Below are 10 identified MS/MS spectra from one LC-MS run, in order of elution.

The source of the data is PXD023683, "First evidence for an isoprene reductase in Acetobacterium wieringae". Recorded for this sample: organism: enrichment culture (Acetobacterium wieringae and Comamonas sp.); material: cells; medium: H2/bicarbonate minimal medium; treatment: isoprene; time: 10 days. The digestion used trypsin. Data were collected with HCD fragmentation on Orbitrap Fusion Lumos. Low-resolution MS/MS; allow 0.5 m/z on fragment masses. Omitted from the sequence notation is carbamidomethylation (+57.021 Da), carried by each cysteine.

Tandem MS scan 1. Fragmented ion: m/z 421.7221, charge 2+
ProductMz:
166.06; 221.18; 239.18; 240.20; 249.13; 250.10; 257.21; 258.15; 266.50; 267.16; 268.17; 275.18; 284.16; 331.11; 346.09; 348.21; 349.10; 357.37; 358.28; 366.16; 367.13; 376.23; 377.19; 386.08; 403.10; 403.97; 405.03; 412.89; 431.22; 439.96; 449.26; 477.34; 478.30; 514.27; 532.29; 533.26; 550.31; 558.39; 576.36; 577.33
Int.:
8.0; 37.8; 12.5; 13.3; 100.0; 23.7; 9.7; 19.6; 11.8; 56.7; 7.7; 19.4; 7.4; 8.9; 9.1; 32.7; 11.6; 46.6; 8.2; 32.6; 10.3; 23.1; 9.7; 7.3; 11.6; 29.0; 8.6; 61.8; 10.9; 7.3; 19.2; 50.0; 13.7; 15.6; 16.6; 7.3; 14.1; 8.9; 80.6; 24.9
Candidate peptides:
1. EHVTTQK, 99%
Identified fragments: 239.18 (a2+ or y4++) | 249.13 (b2-H2O+) | 257.21 (y2-H2O+) | 258.15 (y2-NH3+) | 267.16 (b2+) | 275.18 (y2+) | 348.21 (b3-H2O+) | 357.37 (y6++) | 366.16 (b3+) | 367.13 (b3+ isotope) | 376.23 (y3+) | 412.89 (prec-H2O++) | 449.26 (b4-H2O+) | 477.34 (y4+) | 478.30 (y4+ isotope) | 550.31 (b5-H2O+) | 558.39 (y5-H2O+) | 576.36 (y5+) | 577.33 (y5+ isotope)

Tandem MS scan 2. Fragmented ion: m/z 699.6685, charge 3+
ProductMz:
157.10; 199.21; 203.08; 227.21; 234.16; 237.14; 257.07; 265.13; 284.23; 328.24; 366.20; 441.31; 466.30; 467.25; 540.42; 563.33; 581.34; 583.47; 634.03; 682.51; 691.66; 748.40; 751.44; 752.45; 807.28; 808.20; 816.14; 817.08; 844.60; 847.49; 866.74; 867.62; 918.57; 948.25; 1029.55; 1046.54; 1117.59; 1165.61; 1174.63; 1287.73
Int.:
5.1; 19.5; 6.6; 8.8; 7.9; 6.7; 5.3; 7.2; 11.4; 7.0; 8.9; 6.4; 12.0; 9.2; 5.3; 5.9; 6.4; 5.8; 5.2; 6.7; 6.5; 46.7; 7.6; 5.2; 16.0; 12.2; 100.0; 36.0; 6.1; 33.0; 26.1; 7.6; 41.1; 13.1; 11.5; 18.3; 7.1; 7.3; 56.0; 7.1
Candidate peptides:
1. SDYTPSRPVTNQGIDTMSK, 99%
Identified fragments: 203.08 (b2+) | 234.16 (y2+) | 366.20 (b3+) | 466.30 (y4+) | 563.33 (y5-H2O+) | 581.34 (y5+) | 751.44 (y7+) | 816.14 (y15++) | 866.74 (y16++) | 948.25 (y17++)

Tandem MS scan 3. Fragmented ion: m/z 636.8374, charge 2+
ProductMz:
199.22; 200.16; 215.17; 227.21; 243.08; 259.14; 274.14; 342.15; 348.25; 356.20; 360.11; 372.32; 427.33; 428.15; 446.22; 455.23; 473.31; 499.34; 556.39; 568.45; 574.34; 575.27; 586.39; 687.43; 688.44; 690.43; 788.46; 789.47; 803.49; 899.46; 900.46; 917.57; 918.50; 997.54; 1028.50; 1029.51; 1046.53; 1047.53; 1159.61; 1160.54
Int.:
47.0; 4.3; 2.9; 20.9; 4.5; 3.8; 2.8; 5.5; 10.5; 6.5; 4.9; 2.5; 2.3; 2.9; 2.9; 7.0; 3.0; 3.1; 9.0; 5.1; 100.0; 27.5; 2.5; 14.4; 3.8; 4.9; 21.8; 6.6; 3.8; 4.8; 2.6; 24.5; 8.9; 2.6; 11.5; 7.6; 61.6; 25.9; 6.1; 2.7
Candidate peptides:
1. IIEETIPEGGSK, 99%
Identified fragments: 199.22 (a2+) | 227.21 (b2+) | 274.14 (y3-NH3+) | 348.25 (y4+) | 356.20 (b3+) | 556.39 (y6-H2O+) | 568.45 (b5-H2O+) | 574.34 (y6+) | 575.27 (y6+ isotope) | 586.39 (b5+) | 687.43 (y7+) | 688.44 (y7+ isotope) | 788.46 (y8+) | 789.47 (y8+ isotope) | 899.46 (y9-H2O+) | 917.57 (y9+) | 918.50 (y9+ isotope) | 1028.50 (y10-H2O+) | 1046.53 (y10+) | 1047.53 (y10+ isotope) | 1159.61 (y11+) | 1160.54 (y11+ isotope)

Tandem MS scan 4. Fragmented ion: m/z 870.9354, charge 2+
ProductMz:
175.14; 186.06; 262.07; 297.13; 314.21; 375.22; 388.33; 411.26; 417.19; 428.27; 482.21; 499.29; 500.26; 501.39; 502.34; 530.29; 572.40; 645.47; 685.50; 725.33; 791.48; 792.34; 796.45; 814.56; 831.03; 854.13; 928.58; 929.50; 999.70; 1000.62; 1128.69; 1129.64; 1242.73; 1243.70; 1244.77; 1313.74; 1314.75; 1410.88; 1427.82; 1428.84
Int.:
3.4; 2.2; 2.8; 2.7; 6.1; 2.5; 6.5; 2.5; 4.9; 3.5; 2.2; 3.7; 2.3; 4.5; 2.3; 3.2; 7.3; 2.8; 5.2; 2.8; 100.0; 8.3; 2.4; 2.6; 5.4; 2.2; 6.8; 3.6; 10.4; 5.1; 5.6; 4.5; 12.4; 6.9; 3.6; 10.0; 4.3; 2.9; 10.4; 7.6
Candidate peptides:
1. NAQNANEANELAINVR, 99%
Identified fragments: 175.14 (y1+) | 186.06 (b2+) | 297.13 (b3-NH3+) | 314.21 (b3+) | 388.33 (y3+) | 411.26 (b4-NH3+) | 428.27 (b4+) | 482.21 (b5-NH3+) | 499.29 (b5+) | 501.39 (y4+) | 572.40 (y5+) | 685.50 (y6+) | 725.33 (b7-NH3+) | 814.56 (y7+) | 928.58 (y8+) | 929.50 (y8+ isotope) | 999.70 (y9+) | 1000.62 (y9+ isotope) | 1128.69 (y10+) | 1129.64 (y10+ isotope) | 1242.73 (y11+) | 1243.70 (y11+ isotope) | 1313.74 (y12+) | 1314.75 (y12+ isotope) | 1410.88 (y13-NH3+) | 1427.82 (y13+) | 1428.84 (y13+ isotope)

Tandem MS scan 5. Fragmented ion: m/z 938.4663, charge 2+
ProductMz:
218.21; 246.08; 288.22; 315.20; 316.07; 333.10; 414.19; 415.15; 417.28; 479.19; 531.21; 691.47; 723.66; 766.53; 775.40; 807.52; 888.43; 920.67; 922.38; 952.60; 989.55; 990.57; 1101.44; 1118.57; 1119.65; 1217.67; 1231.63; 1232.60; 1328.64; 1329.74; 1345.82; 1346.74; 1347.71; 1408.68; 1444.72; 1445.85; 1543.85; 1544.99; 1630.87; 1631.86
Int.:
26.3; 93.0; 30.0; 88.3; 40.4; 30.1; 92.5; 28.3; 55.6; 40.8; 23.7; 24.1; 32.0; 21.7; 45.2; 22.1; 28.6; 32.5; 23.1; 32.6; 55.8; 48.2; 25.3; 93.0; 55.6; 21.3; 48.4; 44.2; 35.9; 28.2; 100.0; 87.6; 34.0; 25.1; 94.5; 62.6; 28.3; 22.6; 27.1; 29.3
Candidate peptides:
1. NMSVVNIETINEDNRK, 99%
Identified fragments: 218.21 (a2+) | 246.08 (b2+) | 315.20 (b3-H2O+) | 333.10 (b3+) | 414.19 (b4-H2O+) | 417.28 (y3+) | 531.21 (b5+) | 775.40 (y6+) | 888.43 (y7+) | 989.55 (y8+) | 1101.44 (b10+ or y9-NH3+) | 1118.57 (y9+) | 1119.65 (y9+ isotope) | 1231.63 (y10+) | 1232.60 (y10+ isotope) | 1328.64 (y11-NH3+) | 1329.74 (y11-NH3+ isotope) | 1345.82 (y11+) | 1346.74 (y11+ isotope) | 1444.72 (y12+) | 1445.85 (y12+ isotope) | 1543.85 (y13+) | 1544.99 (y13+ isotope) | 1630.87 (y14+) | 1631.86 (y14+ isotope)

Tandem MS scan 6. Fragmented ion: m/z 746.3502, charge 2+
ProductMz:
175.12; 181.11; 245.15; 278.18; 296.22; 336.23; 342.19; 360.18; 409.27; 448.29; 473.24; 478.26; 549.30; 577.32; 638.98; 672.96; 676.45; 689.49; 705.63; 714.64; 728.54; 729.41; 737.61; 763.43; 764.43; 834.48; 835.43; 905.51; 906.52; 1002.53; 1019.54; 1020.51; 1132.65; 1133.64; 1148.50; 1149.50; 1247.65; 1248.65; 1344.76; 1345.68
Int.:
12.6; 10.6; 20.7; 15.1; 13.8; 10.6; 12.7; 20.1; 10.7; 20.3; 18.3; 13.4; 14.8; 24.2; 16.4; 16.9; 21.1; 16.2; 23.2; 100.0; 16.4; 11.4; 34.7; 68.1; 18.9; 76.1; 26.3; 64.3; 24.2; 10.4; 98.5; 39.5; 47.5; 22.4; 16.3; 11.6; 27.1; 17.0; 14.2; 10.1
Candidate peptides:
1. M(ox)PDLNAASVEAAMR, 99%
Identified fragments: 175.12 (y1+) | 245.15 (b2+) | 342.19 (b3-H2O+) | 360.18 (b3+) | 448.29 (y4+) | 473.24 (b4+) | 577.32 (y5+) | 672.96 (y13++) | 676.45 (y6+) | 729.41 (b7+) | 737.61 (prec-H2O++) | 763.43 (y7+) | 764.43 (y7+ isotope) | 834.48 (y8+) | 835.43 (y8+ isotope) | 905.51 (y9+) | 906.52 (y9+ isotope) | 1002.53 (y10-NH3+) | 1019.54 (y10+) | 1020.51 (y10+ isotope) | 1132.65 (y11+) | 1133.64 (y11+ isotope) | 1247.65 (y12+) | 1248.65 (y12+ isotope) | 1344.76 (y13+) | 1345.68 (y13+ isotope)

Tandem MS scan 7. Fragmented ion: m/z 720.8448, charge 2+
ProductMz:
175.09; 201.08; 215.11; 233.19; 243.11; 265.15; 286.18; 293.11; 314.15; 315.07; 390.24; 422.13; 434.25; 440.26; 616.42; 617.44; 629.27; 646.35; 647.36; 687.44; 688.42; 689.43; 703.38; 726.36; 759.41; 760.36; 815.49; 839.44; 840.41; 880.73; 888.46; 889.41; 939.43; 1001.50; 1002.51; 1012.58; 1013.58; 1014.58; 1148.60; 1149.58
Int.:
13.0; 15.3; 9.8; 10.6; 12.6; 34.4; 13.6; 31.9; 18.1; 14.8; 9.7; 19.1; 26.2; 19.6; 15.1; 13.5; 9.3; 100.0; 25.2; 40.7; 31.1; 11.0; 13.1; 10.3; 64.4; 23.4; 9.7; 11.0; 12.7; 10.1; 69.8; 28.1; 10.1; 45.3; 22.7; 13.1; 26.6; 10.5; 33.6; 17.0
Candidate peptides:
1. EYFLELPDMQR, 99%
Identified fragments: 175.09 (y1+) | 265.15 (a2+) | 286.18 (y2-NH3+) | 293.11 (b2+) | 422.13 (b3-H2O+) | 434.25 (y3+) | 440.26 (b3+) | 629.27 (y5-NH3+) | 646.35 (y5+) | 647.36 (y5+ isotope) | 759.41 (y6+) | 760.36 (y6+ isotope) | 888.46 (y7+) | 889.41 (y7+ isotope) | 1001.50 (y8+) | 1002.51 (y8+ isotope) | 1148.60 (y9+) | 1149.58 (y9+ isotope)

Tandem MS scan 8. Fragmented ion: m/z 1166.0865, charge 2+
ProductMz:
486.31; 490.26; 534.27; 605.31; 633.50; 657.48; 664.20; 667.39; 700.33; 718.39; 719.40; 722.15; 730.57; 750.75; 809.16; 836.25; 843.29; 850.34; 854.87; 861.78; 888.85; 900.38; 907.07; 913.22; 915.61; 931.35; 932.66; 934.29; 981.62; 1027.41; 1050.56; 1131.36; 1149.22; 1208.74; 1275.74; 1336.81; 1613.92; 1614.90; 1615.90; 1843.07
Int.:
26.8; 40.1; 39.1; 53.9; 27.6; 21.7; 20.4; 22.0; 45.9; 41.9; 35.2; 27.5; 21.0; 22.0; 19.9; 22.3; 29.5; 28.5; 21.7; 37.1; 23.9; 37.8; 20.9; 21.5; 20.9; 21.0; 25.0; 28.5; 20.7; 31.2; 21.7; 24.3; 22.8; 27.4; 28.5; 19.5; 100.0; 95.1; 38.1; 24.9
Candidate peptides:
1. TMKEDLPLEENVAEVVANAMK, 90%
Identified fragments: 490.26 (b4+) | 534.27 (y5+) | 605.31 (b5+) | 633.50 (y6+) | 700.33 (b6-H2O+ or b12++) | 718.39 (b6+) | 861.78 (y8+) | 915.61 (y9-NH3+) | 932.66 (y9+) | 1613.92 (y15+) | 1614.90 (y15+ isotope)

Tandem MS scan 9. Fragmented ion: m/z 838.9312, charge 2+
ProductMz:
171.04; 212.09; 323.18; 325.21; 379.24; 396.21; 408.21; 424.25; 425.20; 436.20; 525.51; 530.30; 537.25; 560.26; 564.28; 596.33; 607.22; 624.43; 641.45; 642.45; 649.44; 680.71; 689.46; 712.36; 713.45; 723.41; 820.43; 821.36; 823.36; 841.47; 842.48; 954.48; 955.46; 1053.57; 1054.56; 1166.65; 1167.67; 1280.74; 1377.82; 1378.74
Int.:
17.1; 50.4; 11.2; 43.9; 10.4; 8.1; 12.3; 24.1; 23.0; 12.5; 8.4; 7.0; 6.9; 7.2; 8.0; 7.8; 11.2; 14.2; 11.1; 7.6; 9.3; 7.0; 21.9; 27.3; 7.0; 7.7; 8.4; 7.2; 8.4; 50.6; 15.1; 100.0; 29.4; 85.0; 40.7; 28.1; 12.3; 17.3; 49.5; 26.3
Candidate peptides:
1. GLEPNIVIEATDFMK, 99%
Identified fragments: 171.04 (b2+) | 379.24 (b4-H2O+) | 408.21 (y3-NH3+) | 596.33 (a6+) | 607.22 (b6-NH3+) | 624.43 (b6+) | 641.45 (y5+) | 689.46 (y12++) | 712.36 (y6+) | 713.45 (y6+ isotope) | 723.41 (b7+) | 823.36 (y7-H2O+) | 841.47 (y7+) | 842.48 (y7+ isotope) | 954.48 (y8+) | 955.46 (y8+ isotope) | 1053.57 (y9+) | 1054.56 (y9+ isotope) | 1166.65 (y10+) | 1167.67 (y10+ isotope) | 1280.74 (y11+) | 1377.82 (y12+) | 1378.74 (y12+ isotope)

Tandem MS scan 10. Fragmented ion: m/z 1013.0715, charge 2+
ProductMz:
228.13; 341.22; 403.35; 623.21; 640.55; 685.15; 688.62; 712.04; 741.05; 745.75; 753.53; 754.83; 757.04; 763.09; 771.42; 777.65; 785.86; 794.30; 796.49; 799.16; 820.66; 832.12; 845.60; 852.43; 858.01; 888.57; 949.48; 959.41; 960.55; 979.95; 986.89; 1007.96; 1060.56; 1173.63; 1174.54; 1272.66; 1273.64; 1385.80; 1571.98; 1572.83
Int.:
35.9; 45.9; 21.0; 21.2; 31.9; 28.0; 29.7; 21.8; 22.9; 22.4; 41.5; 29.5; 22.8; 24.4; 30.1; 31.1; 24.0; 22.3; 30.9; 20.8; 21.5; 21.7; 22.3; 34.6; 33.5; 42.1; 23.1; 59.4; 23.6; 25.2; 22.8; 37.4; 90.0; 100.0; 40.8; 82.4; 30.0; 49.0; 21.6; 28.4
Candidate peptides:
1. NILIDALVLTASAQQAEVR, 99%
Identified fragments: 228.13 (b2+) | 341.22 (b3+) | 403.35 (y3+) | 623.21 (b6-NH3+) | 640.55 (b6+) | 753.53 (b7+) | 852.43 (b8+) | 888.57 (y8+) | 959.41 (y9+) | 960.55 (y9+ isotope) | 1060.56 (y10+) | 1173.63 (y11+) | 1174.54 (y11+ isotope) | 1272.66 (y12+) | 1273.64 (y12+ isotope) | 1385.80 (y13+) | 1571.98 (y15+)